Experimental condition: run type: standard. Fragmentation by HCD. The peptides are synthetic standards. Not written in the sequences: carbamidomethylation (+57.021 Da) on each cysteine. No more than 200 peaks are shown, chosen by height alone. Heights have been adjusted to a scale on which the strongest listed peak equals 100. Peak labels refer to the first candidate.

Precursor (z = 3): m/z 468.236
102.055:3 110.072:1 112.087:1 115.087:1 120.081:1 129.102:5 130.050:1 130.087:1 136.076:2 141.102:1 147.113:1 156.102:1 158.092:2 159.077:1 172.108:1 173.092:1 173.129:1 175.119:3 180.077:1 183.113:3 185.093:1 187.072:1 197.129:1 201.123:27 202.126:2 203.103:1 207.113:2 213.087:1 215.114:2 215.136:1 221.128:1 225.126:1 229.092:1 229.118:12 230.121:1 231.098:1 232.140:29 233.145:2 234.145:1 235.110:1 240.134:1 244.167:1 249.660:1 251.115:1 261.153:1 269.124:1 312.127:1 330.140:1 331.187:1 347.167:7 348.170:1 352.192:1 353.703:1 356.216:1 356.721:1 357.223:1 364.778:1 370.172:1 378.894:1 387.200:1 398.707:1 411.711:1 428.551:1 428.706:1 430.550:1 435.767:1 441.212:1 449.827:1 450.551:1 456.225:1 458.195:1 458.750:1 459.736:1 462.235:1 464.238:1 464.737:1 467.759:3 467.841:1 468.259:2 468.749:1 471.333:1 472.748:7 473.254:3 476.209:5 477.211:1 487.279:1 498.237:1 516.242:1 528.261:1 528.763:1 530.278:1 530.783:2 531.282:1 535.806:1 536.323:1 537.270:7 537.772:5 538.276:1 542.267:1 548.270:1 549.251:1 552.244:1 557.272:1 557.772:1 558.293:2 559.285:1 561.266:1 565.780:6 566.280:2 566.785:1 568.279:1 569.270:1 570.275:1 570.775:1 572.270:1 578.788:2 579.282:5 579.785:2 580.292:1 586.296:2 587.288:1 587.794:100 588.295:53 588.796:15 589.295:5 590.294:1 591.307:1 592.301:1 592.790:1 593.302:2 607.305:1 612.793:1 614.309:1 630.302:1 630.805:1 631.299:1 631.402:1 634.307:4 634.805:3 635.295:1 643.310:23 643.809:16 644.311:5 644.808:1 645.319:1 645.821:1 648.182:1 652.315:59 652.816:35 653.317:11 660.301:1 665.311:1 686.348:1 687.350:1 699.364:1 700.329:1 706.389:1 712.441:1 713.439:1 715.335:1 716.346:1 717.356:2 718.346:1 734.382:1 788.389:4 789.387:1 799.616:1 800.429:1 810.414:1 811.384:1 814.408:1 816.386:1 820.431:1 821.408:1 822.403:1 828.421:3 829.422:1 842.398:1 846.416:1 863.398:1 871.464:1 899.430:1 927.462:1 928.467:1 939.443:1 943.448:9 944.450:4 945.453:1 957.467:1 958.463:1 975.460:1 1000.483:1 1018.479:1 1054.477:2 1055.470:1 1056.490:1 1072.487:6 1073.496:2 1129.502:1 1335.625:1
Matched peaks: 175.119 (y1); 232.140 (y2); 347.167 (y3); 476.209 (y4); 717.356 (y6); 788.389 (y7); 472.748 (y8²⁺); 537.270 (y9²⁺); 587.794 (y10²⁺); 652.315 (y11²⁺); 229.118 (b2); 686.348 (b6); 814.408 (b7); 158.092 (y1-NH3); 215.114 (y2-NH3); 330.140 (y3-NH3); 458.195 (y4-H2O); 572.270 (y5-NH3); 700.329 (y6-NH3); 927.462 (y8-NH3); 464.238 (y8-NH3²⁺); 528.261 (y9-H2O²⁺); 578.788 (y10-H2O²⁺); 579.282 (y10-NH3²⁺); 643.310 (y11-H2O²⁺); 201.123 (a2); 462.235 (prec-H2O³⁺); 203.103 (int ET-CO); 213.087 (int ET-H2O); 231.098 (int ET); 387.200 (int TER); 516.242 (int ETER); 102.055 (Imm-E); 112.087 (Imm-R-NH3); 202.126 (a2 13C); 230.121 (b2 13C); 233.145 (y2 13C); 348.170 (y3 13C); 464.737 (y8-NH3²⁺ 13C); 477.211 (y4 13C); 537.772 (y9²⁺ 13C); 538.276 (y9²⁺ 13C2); 579.785 (y10-NH3²⁺ 13C); 588.295 (y10²⁺ 13C); 588.796 (y10²⁺ 13C2); 589.295 (y10²⁺ 13C3); 643.809 (y11-H2O²⁺ 13C); 644.311 (y11-H2O²⁺ 13C2); 644.808 (y11-H2O²⁺ 13C3); 652.816 (y11²⁺ 13C); 653.317 (y11²⁺ 13C2); 789.387 (y7 13C); 928.467 (y8-NH3 13C)
Best match: VETERAQLEDGR
Confidence: 99%
Next best: none in contention
Mods: none; Bond coverage: 11 of 11; Neutral mass: 1401.686 Da; Order not shown by the fragments: none